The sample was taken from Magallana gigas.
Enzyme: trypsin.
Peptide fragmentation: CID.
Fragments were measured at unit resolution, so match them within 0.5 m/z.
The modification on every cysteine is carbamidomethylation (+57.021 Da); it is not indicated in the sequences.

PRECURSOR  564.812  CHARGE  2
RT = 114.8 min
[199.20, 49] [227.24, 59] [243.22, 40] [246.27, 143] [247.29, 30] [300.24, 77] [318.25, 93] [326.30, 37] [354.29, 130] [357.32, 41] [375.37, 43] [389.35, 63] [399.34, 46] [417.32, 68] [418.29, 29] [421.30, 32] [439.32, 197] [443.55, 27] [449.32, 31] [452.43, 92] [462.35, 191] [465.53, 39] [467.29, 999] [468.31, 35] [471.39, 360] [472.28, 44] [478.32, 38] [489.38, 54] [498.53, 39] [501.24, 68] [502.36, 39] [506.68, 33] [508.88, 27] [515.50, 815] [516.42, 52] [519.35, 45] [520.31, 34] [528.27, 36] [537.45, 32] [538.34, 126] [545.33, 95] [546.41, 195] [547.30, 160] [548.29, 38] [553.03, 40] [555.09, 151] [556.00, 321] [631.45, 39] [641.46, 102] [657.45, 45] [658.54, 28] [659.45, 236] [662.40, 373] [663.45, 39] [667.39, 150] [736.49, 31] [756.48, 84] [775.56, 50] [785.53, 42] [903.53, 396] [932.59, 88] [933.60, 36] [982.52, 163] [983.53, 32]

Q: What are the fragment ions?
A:
- 246.27: y2
- 375.37: y3
- 462.35: y4
- 662.40: y6
- 775.56: y7
- 354.29: b3
- 467.29: b4
- 667.39: b6
- 982.52: b9
- 357.32: y3-H2O
- 545.33: y5-H2O
- 449.32: b4-H2O
- 736.49: b7-H2O
- 326.30: a3
- 439.32: a4
- 538.34: a5
- 556.00: p-H2O 2+
- 468.31: b4 13C
- 663.45: y6 13C
- 983.53: b9 13C

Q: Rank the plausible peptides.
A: (pyro)-QLELVTSEVK
Assignment confidence: very strong, 99%

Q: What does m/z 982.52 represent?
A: The ion observed at m/z 982.52 is b9. It represents the first 9 residues (QLELVTSEV), charge 1+.

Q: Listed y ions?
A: y2, y3, y4, y6 and y7.

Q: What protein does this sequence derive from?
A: Glutamate receptor-interacting protein 1 (CGI_10026499, K1S0N3), residues 1326 to 1335; it is shared, with other genes numbering 1.

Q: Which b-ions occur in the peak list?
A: b3, b4, b6 and b9.